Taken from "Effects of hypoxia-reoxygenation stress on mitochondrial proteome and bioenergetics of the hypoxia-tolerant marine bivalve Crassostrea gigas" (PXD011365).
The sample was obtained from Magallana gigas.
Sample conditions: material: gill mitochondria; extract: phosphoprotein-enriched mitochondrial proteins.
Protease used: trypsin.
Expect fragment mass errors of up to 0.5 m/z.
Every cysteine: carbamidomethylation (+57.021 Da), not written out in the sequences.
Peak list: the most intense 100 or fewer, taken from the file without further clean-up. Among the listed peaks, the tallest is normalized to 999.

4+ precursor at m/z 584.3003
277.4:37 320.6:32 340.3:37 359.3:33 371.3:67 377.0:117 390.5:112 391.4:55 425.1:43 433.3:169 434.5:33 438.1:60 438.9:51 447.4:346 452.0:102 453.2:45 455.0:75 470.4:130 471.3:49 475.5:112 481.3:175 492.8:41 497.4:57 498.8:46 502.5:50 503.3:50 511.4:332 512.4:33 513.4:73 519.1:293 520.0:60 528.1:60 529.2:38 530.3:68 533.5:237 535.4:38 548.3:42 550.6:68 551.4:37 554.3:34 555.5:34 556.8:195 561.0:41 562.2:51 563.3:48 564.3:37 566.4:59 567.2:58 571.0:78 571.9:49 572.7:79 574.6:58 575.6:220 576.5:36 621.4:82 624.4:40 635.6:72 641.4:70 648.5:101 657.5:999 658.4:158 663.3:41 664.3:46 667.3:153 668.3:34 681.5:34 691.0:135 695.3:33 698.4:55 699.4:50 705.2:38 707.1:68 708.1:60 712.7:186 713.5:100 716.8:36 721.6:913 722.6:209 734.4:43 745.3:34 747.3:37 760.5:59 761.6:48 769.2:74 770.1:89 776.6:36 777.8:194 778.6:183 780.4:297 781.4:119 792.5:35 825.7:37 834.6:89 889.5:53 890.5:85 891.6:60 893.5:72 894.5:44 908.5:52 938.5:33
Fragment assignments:
ion	m/z
y8(2+)	452.0
y9(2+)	533.5
y11(2+)	657.5
y12(2+)	721.6
y12(3+)	481.3
y13(2+)	777.8
y13(3+)	519.1
y14(2+)	834.6
y14(3+)	556.8
b5	554.3
b6	667.3
b7	780.4
b8	893.5
b8(2+)	447.4
b9(2+)	511.4
y11-H2O(2+)	648.5
b6 M+1	668.3
b7 M+1	781.4
b8 M+1	894.5
ID: SDHDVILLQFTYGTRPQESK
Estimated confidence: secure, 99%
Other possibilities: none in contention
PTMs: none
Molecular formula: C103H160N28O34
Calculated mass: 2333.1652 Da
Precursor mass error: +3.0 ppm
Intensity explained: 47%
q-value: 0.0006
Source protein: Protein-glutamine gamma-glutamyltransferase 4 (CGI_10001531, K1PKF5)
Residues: 110-129
Organism: Magallana gigas
Observed mass: 2333.172 Da